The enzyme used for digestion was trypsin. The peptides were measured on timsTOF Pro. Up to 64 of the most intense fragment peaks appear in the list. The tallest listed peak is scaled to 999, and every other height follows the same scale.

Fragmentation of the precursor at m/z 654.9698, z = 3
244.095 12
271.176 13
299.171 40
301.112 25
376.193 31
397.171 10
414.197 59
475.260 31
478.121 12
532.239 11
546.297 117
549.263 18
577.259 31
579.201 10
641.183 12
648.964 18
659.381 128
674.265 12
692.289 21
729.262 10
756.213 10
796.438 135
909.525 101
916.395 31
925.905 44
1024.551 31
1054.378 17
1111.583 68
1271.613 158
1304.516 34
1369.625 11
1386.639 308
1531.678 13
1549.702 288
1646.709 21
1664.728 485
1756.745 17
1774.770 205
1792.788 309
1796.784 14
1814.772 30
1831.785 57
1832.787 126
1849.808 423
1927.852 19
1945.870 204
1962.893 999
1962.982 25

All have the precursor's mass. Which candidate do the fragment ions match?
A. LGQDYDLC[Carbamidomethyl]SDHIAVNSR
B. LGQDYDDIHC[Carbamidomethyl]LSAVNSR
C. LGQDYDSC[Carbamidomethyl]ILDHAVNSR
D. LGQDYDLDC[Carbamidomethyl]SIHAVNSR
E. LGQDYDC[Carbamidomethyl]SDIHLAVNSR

Pick E, LGQDYDC[Carbamidomethyl]SDIHLAVNSR. b and y ions matched: 16 for A, 13 for B, 14 for C, 14 for D and 20 for E.

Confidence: confident, 99%
Annotation:
- 271.176: a3
- 299.171: b3
- 301.112: int. GQD
- 376.193: y3
- 397.171: b4-NH3
- 414.197: b4
- 475.260: y4
- 478.121: int. DC[Carbamidomethyl]SD
- 546.297: y5
- 549.263: a5
- 577.259: b5
- 648.964: prec-H2O^3
- 659.381: y6
- 692.289: b6
- 796.438: y7
- 909.525: y8
- 916.395: y16-H2O^2
- 1024.551: y9
- 1054.378: b9
- 1111.583: y10
- 1271.613: y11
- 1304.516: b11
- 1369.625: y12-NH3
- 1386.639: y12
- 1531.678: y13-H2O
- 1549.702: y13
- 1646.709: y14-H2O
- 1664.728: y14
- 1774.770: y15-H2O
- 1792.788: y15
- 1831.785: y16-H2O
- 1832.787: y16-NH3
- 1849.808: y16
- 1962.893: prec